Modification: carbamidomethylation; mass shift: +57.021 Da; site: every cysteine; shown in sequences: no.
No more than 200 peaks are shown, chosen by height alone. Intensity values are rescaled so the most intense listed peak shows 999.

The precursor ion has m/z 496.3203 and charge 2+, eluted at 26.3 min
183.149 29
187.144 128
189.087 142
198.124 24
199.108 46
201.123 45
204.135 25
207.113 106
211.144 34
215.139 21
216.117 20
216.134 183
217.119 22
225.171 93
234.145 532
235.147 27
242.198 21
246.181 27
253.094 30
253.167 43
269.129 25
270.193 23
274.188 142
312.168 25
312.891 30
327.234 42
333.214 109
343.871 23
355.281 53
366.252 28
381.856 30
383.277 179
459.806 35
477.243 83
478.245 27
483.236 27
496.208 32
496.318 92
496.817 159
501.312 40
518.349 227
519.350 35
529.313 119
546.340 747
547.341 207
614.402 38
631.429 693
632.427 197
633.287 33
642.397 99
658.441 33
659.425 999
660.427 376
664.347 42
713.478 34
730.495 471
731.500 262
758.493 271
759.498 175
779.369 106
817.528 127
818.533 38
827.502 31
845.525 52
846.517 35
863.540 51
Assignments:
  234.145 y2
  333.214 y3
  270.193 b2
  383.277 b3
  546.340 b4
  659.425 b5
  758.493 b6
  845.525 b7
  216.134 y2-H2O
  217.119 y2-NH3
  215.139 y4-NH3++
  253.167 b2-NH3
  366.252 b3-NH3
  529.313 b4-NH3
  642.397 b5-NH3
  242.198 a2
  355.281 a3
  518.349 a4
  631.429 a5
  730.495 a6
  817.528 a7
  496.318 precursor++
  235.147 y2 isotope
  519.350 a4 isotope
  547.341 b4 isotope
  632.427 a5 isotope
  660.427 b5 isotope
  731.500 a6 isotope
  759.498 b6 isotope
  818.533 a7 isotope
Matches:
1. RLIYLVSK	99%
Calculated mass: 990.6226 Da
Intensity explained: 77%
Cleavages seen: 6 of 7

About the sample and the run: Enzyme used for proteolysis: trypsin. Measured on Q Exactive (HCD).